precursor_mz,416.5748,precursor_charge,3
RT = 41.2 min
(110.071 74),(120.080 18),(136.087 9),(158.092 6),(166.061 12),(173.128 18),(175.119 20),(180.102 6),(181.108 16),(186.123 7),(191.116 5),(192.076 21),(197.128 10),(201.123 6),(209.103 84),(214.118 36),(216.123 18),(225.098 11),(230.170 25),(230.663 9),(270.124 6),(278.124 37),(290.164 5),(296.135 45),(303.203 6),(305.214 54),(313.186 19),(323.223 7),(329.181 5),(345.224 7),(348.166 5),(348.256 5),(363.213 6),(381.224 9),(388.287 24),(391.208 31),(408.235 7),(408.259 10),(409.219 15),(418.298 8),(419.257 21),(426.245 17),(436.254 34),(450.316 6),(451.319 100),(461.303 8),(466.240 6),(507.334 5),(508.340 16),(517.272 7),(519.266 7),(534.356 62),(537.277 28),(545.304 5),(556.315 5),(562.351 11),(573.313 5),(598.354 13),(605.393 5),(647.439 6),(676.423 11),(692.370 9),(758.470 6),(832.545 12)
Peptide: AHSIQIM[+15.9949]K[+304.2071]
Confidence: 0.99
Alternative assignments: none close
Mods: oxidation on M7 and a TMTpro tag on K8
Formula: C48[13C]7H95N13[15N]2O15S
Calculated mass: 1246.7028 Da
Mass error: -0.2 ppm
Share of listed intensity explained: 53%
Backbone bonds with an ion: 6 of 7
Peak assignments:
ion	m/z
immonium H	110.071
a2	181.108
b2	209.103
b3-H2O	278.124
b3	296.135
whole tag	305.214
internal-SIQ	329.181
a4	381.224
b4-H2O	391.208
b4	409.219
y1	451.319
internal-HSIQ	466.240
b5-H2O	519.266
y2-CH4SO	534.356
b5	537.277
y2	598.354
y3-CH4SO	647.439

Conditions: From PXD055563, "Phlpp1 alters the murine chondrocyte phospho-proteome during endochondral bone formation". Organism: Mus musculus. Cell lysis in SDS/TEAB, S-trap trypsin digestion, TMTpro labelling, basic pH fractionation into 12 concatenated fractions; part analysed as total proteome, rest Fe-NTA phosphopeptide enriched; nanoLC C18 120 min gradient, Orbitrap Eclipse DDA. Conditions of this sample: material: chondrocytes; extract: total protein (unenriched); fraction: 12. The proteins underwent trypsin digestion.